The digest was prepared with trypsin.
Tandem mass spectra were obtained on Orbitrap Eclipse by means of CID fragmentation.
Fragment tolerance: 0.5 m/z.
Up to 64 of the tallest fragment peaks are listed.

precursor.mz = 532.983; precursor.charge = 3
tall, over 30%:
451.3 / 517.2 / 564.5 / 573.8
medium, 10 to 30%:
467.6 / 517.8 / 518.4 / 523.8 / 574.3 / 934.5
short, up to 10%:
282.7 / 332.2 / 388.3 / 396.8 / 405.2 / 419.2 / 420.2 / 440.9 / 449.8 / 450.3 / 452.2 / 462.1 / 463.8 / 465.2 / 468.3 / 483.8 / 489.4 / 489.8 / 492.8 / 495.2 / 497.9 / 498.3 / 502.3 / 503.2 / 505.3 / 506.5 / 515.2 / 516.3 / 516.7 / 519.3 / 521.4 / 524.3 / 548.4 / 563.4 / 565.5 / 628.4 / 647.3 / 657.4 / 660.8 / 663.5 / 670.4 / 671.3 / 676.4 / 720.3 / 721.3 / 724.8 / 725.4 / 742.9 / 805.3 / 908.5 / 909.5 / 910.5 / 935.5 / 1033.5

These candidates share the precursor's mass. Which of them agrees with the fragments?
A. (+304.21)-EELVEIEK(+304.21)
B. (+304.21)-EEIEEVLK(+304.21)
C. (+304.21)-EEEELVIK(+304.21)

B ((+304.21)-EEIEEVLK(+304.21)).

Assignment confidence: 0.99
Explained peaks: y1 = 451.3, y2 = 564.5, y3 = 663.5, b2 = 563.4, b3 = 676.4, b4 = 805.3, b5 = 934.5, b5++ = 467.6, b6 = 1033.5, b6++ = 517.2, b7++ = 573.8, y1 iso1 = 452.2, y2 iso1 = 565.5, b5 iso1 = 935.5